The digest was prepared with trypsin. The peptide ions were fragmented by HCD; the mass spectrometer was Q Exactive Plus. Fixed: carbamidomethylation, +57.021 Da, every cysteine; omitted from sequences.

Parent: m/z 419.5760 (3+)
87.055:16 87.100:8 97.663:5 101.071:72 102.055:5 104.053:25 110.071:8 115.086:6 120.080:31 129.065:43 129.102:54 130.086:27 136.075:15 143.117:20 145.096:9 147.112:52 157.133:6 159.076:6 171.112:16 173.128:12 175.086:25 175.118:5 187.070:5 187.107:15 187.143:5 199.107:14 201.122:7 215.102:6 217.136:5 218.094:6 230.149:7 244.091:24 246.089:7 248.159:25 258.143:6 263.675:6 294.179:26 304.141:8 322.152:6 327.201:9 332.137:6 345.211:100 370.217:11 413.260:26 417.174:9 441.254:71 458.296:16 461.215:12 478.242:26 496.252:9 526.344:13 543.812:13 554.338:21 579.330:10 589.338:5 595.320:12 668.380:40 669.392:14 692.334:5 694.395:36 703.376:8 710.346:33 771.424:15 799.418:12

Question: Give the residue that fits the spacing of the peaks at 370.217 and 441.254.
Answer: The observed gap, 71.037, agrees with the residue mass of alanine (A), 71.037.

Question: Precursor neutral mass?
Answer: Neutral mass: 1255.706 Da; formula: (m/z − 1.00728) × 3.

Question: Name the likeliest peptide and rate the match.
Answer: ARAAALNMIPTK [99%]

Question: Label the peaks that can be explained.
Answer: imm(N) 87.055, imm(M) 104.053, y1-H2O 129.102, y1-NH3 130.086, y1 147.112, y2-H2O 230.149, y2 248.159, y3-H2O 327.201, y3 345.211, b4 370.217, a5 413.260, b5 441.254, y4 458.296, a6 526.344, b6 554.338, y5 589.338, b7 668.380, y6 703.376, a8 771.424, b8 799.418

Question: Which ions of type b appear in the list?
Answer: b4, b5, b6, b7 and b8.

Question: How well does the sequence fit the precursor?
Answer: The calculated m/z comes out at 419.5763, for an error of -0.7 ppm.